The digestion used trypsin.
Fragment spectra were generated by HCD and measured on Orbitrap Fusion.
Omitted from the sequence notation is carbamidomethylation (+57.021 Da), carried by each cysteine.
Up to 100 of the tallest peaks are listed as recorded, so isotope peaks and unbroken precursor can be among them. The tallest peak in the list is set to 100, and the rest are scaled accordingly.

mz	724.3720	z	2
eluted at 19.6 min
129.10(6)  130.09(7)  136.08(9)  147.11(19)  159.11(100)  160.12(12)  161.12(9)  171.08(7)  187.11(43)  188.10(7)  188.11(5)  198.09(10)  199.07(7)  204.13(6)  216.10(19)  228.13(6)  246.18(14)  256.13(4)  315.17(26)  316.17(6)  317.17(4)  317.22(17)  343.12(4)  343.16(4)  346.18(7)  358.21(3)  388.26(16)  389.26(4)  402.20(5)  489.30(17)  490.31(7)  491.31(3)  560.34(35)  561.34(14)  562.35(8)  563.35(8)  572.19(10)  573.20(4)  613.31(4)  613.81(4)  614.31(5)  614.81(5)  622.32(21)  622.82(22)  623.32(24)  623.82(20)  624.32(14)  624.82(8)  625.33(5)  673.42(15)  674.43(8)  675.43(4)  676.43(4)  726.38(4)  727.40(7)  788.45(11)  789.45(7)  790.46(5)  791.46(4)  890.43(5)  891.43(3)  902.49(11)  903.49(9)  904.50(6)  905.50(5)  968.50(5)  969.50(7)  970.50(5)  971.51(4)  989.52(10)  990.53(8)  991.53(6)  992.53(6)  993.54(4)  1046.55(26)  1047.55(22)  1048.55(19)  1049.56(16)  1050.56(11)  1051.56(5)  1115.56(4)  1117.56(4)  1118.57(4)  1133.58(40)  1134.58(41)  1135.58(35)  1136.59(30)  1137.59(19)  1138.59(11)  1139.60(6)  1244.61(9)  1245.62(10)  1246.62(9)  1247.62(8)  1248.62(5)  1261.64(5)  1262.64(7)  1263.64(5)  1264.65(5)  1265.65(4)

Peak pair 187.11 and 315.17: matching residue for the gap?
A difference of 128.06 is observed; it matches glutamine (Q), residue mass 128.06.

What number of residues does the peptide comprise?
15 amino acid residues.

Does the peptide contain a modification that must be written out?
No, none to report.

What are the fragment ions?
y1 (147.11), y2 (246.18), y3 (317.22), y4 (388.26), y5 (489.30), y6 (560.34), y7 (673.42), y8 (788.45), y9 (902.49), y10 (989.52), y11 (1046.55), y12 (1133.58), y13 (1261.64), b2 (187.11), b3 (315.17), b4 (402.20), y1-H2O (129.10), y1-NH3 (130.09), y12-H2O (1115.56), y13-NH3 (1244.61), y13-H2O^2 (622.32), a2 (159.11), internal QS-CO (188.10), internal QS-H2O (198.09), internal QS (216.10), internal VQ (228.13), internal NDI (343.16), a2+i (160.12), b2+i (188.11), b3+i (316.17), y4+i (389.26), y5+i (490.31), y5+2i (491.31), y6+i (561.34), y6+2i (562.35), y13-H2O^2+i (622.82), y13-H2O^2+2i (623.32), y13-H2O^2+3i (623.82), y7+i (674.43), y7+2i (675.43), y8+i (789.45), y8+2i (790.46), y8+3i (791.46), y9+i (903.49), y9+2i (904.50), y9+3i (905.50), y10+i (990.53), y10+2i (991.53), y10+3i (992.53), y11+i (1047.55), y11+2i (1048.55), y11+3i (1049.56), y12+i (1134.58), y12+2i (1135.58), y12+3i (1136.59), y13-NH3+i (1245.62), y13-NH3+2i (1246.62), y13-NH3+3i (1247.62), y13+i (1262.64), y13+2i (1263.64), y13+3i (1264.65)

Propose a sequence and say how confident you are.
  SVQSGSNDIATAAVK, probability 0.99

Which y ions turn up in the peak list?
y1, y2, y3, y4, y5, y6, y7, y8, y9, y10, y11, y12 and y13.